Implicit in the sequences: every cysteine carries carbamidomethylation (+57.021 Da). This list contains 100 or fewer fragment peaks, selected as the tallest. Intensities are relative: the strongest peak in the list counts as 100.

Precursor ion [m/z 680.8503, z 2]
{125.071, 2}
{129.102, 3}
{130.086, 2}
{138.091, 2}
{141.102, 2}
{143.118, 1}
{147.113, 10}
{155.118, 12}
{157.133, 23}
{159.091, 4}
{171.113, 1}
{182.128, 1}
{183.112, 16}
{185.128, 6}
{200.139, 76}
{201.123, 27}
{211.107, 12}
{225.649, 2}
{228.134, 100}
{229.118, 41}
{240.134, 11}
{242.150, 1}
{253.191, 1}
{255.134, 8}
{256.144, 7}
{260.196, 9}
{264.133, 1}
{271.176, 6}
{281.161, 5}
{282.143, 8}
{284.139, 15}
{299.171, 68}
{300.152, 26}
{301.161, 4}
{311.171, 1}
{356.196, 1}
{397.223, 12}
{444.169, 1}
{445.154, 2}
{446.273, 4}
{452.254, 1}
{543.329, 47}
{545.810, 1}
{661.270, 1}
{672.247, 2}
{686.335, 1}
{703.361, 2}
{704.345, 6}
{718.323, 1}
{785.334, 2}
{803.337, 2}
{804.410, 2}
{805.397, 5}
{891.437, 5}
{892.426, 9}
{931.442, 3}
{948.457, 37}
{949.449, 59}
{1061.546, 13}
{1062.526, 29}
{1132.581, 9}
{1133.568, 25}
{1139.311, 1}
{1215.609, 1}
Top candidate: N(+0.98)LAIGSTCPWLK (65%) or NLAIGSTCPWLK with an M+1 precursor (30%)
The extra dalton could be deamidation or an isotope peak.
Source protein: Protein AMBP (AMBP, P02760)
Residues: 46-57
Protein's organism: Homo sapiens
Precursor neutral mass: 1359.686 Da
Peaks accounted for under the best match: {"y4": 543.329, "b2": 229.118, "y8": 948.457, "a2": 201.123, "b3": 300.152, "y9": 1061.546, "int. PWL": 397.223, "b2-H2O": 211.107, "y1": 147.113, "y2": 260.196, "y10": 1132.581, "b3-H2O": 282.143, "y7": 891.437, "imm W": 159.091, "y3": 446.273, "y1-H2O": 129.102, "y8-NH3": 931.442, "y6": 804.410, "y5": 703.361, "y1-NH3": 130.086, "int. CPW": 444.169, "b5-H2O": 452.254, "int. AIG": 242.150, "y5-NH3": 686.335}

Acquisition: Sample from Homo sapiens. The sample: material: urine; clinical group: healthy; extract: protein fraction (ultrafiltration retentate, digested); fraction: fraction 3-5; method: LC-MS/MS, Q Exactive. The fragmentation method was HCD.